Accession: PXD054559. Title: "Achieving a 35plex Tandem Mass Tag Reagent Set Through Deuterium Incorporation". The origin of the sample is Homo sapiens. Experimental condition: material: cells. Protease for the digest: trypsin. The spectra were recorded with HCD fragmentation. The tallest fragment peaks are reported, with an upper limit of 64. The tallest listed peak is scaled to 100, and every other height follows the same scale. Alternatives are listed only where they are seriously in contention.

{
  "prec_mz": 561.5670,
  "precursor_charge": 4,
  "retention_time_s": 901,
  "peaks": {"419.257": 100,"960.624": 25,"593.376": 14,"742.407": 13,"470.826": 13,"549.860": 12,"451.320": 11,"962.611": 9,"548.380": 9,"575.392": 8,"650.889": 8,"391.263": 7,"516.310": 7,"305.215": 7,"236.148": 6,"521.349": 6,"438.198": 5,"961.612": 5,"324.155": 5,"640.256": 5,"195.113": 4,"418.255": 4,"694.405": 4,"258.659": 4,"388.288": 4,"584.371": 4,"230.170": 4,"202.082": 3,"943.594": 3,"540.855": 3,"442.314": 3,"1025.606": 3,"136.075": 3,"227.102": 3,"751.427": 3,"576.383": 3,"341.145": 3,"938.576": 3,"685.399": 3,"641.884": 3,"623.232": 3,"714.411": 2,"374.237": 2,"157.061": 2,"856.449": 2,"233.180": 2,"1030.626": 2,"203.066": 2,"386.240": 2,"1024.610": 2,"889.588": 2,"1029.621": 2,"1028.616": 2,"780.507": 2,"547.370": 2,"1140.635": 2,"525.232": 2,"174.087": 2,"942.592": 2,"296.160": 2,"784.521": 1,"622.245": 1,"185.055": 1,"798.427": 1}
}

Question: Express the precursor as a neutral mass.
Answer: 2242.239 Da, found by subtracting 1.00728 from the m/z and multiplying the difference by 4.

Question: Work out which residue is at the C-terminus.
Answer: Lysine, written K.

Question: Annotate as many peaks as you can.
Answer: 451.320 -> y1 +K[TMTpro], 442.314 -> y2 2+ +K[TMTpro], 470.826 -> y3 2+ +G, 521.349 -> y4 2+ +T, 549.860 -> y5 2+ +G, 593.376 -> y6 2+ +S, 650.889 -> y7 2+ +D, 694.405 -> y8 2+ +S, 751.427 -> y9 2+ +N, 419.257 -> b1 +[TMTpro]-N, 516.310 -> b2 +P, 742.407 -> b4 +PE, 856.449 -> b5 +N, 540.855 -> y5-H2O 2+, 584.371 -> y6-H2O 2+, 641.884 -> y7-H2O 2+, 685.399 -> y8-H2O 2+, 391.263 -> a1, 714.411 -> a4, 174.087 -> internal NS-CO, 185.055 -> internal SD-H2O, 195.113 -> internal PP, 202.082 -> internal NS, 203.066 -> internal SD, 227.102 -> internal PE, 324.155 -> internal PPE, 341.145 -> internal PEN, 438.198 -> internal PPEN, 525.232 -> internal PPENS, 640.256 -> internal PPENSD, 305.215 -> intact tag

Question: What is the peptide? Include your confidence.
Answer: {"[TMTpro]-NPPENSDSGTGK[TMTpro]K[TMTpro]": "99%"}

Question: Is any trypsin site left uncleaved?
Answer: After K12; 1 in total.